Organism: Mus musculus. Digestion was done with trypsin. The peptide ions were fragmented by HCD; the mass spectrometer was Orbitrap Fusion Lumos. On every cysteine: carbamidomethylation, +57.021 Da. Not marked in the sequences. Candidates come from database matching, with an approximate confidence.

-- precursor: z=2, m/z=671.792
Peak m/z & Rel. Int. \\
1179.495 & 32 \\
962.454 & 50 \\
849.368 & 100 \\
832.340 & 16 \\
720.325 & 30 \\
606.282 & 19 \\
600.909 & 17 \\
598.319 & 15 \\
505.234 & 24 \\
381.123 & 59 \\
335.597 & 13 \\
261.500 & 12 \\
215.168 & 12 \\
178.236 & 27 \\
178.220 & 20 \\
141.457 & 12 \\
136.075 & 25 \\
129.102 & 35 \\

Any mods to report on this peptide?
No, nothing to report.

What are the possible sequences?
YGCIENTGTGDR
Assignment confidence: near certain

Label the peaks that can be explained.
  505.234 y5
  606.282 y6
  720.325 y7
  849.368 y8
  962.454 y9
  1179.495 y11
  381.123 b3
  832.340 y8-17
  136.075 immonium Y

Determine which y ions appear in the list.
y5, y6, y7, y8, y9 and y11.